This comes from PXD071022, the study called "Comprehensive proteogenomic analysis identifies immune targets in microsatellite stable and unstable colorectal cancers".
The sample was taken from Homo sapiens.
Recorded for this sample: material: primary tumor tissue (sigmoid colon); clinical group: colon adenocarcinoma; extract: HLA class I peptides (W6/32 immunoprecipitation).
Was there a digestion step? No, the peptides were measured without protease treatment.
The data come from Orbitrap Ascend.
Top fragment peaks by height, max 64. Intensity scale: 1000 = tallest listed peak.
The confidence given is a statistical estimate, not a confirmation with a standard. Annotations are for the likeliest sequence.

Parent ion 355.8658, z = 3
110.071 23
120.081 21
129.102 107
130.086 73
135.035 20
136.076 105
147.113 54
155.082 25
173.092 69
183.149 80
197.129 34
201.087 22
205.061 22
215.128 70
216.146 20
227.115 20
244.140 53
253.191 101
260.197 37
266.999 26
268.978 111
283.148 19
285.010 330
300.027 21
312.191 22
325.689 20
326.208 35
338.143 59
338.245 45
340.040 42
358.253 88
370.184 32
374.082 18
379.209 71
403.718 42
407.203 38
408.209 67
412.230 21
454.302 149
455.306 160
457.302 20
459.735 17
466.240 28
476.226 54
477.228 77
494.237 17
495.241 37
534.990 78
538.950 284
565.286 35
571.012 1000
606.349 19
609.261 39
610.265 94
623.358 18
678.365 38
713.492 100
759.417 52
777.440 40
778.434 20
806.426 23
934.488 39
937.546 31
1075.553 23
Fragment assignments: {"201.087": "b2 +AE", "565.286": "b5 +AHR", "283.148": "b5²⁺", "678.365": "b6 +I", "806.426": "b7 +Q", "403.718": "b7²⁺", "934.488": "b8 +Q", "777.440": "y6-NH3", "173.092": "a2", "778.434": "a7", "110.071": "H immonium"}
Match: AEAHRIQQI
Certainty: 0.90
Close rivals: none in contention
PTMs: none
Molecular formula: C45H76N16O14
Precursor error: +2.7 ppm
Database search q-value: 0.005
Residues whose order the peaks leave open: A1-E2, A3-R5
Likely co-fragmented peptide: RSYSDPPLK [z=3] - y1 147.113, b2 244.140, y2 260.197, b3 407.203, y4 454.302, b4 494.237, b5 609.261